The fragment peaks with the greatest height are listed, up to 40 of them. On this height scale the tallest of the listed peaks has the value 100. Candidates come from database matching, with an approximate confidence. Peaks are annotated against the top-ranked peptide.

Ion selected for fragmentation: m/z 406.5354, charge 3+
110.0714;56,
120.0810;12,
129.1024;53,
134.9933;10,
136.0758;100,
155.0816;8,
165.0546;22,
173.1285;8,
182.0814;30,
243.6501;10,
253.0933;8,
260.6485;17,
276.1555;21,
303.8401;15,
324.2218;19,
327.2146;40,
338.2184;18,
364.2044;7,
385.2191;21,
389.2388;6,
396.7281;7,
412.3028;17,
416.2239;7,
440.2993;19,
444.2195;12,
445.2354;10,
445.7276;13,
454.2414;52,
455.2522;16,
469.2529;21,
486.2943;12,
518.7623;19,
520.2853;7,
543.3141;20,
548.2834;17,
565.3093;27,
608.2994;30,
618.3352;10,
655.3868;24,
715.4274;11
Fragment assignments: 182.08 y1, 327.21 b3, 440.30 b4, 655.39 b6, 396.73 b7^2+, 454.24 b8^2+, 518.76 b9^2+, 445.24 b8-H2O^2+, 445.73 b8-NH3^2+, 412.30 a4, 253.09 internal-HD, 110.07 imm H, 136.08 imm Y
Peptide: RIGITNHDEY (confidence 99%)
PTMs: none
Molecular formula: C52H80N16O18
Precursor mass error: +0.6 ppm
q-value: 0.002
Protein match: Talin-1 (TLN1, Q9Y490)
Observed mass: 1216.584 Da
Likely interfering peptide: IRDYQGPLKE (3+, m/z 406.89): 276.16 y2, 385.22 b3, 389.24 y3, 486.29 y4, 543.31 y5, 548.28 b4

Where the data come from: The study covers Escherichia coli and Homo sapiens. Experimental condition: strain: A549; material: cells. The analysis was done without digesting the sample with a protease. The mass spectrometer used was Orbitrap Exploris 480, with HCD as the fragmentation method.